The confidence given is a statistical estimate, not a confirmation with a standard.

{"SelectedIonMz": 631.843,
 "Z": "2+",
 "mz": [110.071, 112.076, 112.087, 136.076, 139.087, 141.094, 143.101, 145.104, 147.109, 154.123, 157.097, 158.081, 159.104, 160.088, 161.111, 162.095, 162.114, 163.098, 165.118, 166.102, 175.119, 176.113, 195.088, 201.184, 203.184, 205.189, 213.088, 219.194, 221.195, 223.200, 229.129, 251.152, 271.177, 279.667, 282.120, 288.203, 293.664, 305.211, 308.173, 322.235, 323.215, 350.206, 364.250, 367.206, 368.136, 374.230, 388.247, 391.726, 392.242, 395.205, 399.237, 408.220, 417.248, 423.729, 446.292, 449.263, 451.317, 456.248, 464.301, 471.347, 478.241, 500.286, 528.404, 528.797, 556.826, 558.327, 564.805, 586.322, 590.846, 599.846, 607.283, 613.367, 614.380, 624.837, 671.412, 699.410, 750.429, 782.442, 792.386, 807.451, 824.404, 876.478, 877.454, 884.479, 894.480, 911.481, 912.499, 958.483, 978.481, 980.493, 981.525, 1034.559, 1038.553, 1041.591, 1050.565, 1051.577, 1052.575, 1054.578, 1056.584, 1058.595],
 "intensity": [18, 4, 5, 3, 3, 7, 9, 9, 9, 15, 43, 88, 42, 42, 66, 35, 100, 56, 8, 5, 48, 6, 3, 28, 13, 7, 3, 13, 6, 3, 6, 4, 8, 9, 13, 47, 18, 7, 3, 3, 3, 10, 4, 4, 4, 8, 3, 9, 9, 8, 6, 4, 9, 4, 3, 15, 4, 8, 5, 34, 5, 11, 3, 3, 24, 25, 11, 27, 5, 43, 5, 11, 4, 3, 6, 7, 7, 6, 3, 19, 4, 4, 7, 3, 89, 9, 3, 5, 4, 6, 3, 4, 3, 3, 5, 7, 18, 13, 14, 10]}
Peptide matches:
1. [+304.2054]-SGHLM[+15.9949]ELR | almost certain
Modifications: an iTRAQ 8-plex tag on the N-terminus and oxidation on M5; Bond coverage: 7 of 7; Protein match: 30S ribosomal protein S21 (PTTT1_LOCUS4086, A0A8J9S2B3); Position in protein: 35-42; Taxon: Phaeodactylum tricornutum; Observed mass: 1261.671 Da
Labelled peaks:
y1	175.119
y2	288.203
y3	417.248
b1	392.242
b2	449.263
b3	586.322
b4	699.410
b4^2+	350.206
b5^2+	423.729
y2-NH3	271.177
y3-H2O	399.237
y4-CH4SO	500.286
y5-CH4SO	613.367
y6-CH4SO	750.429
y7-CH4SO	807.451
b5-CH4SO	782.442
a1	364.250
a3	558.327
a4	671.412
precursor-CH4SO^2+	599.846
immonium H	110.071
immonium R-NH3	112.087
intact tag	305.211

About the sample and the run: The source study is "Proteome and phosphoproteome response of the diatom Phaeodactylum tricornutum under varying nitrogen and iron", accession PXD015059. Organism of origin: Phaeodactylum tricornutum. Protease used: trypsin. Instrument for these spectra: LTQ Orbitrap Velos.